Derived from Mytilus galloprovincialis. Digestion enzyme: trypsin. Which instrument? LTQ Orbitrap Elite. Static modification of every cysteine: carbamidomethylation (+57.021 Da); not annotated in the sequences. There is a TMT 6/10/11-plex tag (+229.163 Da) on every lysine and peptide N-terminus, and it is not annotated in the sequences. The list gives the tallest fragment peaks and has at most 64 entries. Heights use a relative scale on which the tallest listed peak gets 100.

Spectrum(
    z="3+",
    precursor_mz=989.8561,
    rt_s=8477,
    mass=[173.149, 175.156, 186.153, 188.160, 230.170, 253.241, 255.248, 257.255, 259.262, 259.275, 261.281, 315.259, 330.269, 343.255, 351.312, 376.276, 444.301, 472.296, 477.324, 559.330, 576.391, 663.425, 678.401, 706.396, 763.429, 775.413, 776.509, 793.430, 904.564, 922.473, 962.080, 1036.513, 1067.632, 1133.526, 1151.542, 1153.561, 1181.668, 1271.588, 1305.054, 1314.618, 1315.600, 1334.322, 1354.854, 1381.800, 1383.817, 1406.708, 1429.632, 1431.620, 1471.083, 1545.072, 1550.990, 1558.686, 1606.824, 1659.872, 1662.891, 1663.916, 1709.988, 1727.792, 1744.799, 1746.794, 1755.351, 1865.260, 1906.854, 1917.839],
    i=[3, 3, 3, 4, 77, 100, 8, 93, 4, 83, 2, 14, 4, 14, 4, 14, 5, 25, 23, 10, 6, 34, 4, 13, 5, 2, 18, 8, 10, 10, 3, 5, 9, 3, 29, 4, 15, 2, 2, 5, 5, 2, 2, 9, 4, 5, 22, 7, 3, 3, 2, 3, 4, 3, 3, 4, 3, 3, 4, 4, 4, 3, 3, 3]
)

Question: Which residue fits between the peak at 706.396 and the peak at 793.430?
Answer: For a gap of 87.034, the match is serine (S), with residue mass 87.032.

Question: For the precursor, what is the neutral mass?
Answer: Applying (m/z − 1.00728) × 3 yields 2966.546 Da.

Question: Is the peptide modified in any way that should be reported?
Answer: None.

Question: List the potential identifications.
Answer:
#1 IESFSENDYDKNYQISVTK | 99%

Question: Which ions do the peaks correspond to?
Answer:
ion	m/z
y1	376.276
y2	477.324
y3	576.391
y4	663.425
y5	776.509
y6	904.564
y7	1067.632
y8	1181.668
b1	343.255
b2	472.296
b3	559.330
b4	706.396
b5	793.430
b6	922.473
b7	1036.513
b8	1151.542
b10	1429.632
b5-H2O	775.413
b8-H2O	1133.526
a1	315.259
a2	444.301
a4	678.401
int. KNYQ	763.429
cleaved tag	230.170

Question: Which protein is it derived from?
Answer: NTR domain-containing protein (MGAL_10B092205A, A0A8B6BPL4), residues 57 to 75.

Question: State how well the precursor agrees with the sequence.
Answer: m/z (calc) = 989.8567; error = -0.6 ppm.

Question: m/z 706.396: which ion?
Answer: m/z 706.396: b4, the first 4 residues (IESF), charge 1+.

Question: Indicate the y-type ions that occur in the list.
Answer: y1, y2, y3, y4, y5, y6, y7 and y8.